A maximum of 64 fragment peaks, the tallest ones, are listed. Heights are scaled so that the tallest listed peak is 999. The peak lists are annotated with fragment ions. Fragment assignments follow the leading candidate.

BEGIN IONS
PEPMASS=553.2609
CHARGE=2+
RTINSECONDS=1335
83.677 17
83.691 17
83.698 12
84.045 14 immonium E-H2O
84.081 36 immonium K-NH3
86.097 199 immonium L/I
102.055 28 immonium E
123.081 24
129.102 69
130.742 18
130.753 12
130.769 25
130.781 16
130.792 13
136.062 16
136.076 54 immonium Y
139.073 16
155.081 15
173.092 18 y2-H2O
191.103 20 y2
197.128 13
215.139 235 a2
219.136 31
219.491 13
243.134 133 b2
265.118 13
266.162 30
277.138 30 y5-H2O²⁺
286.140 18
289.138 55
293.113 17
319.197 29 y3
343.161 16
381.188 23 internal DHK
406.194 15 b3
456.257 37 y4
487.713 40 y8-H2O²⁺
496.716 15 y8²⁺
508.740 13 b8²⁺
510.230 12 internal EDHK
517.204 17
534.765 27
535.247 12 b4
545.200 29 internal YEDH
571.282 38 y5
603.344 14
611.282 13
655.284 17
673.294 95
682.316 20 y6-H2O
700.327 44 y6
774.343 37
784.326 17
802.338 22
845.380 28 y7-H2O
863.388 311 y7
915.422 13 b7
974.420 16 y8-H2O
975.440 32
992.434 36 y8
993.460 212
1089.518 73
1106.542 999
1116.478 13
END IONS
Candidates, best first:
1. LEYEDHKTA - 99%
Formula: C48H72N12O18
Mass error: -1.4 ppm
Matched intensity: 42%
Bonds covered: 8 of 8
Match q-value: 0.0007
Protein match: Heterogeneous nuclear ribonucleoprotein Q (SYNCRIP, O60506)
Residues: 291-299
Protein's organism: Homo sapiens

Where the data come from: Biological source: Homo sapiens. The sample: material: lung tumor tissue; clinical group: non-small cell lung carcinoma; extract: MHC class I immunoprecipitation (W6/32), eluted peptides. Data were acquired on peptides that had not been treated with a protease. The mass spectrometer used for acquisition was orbitrap.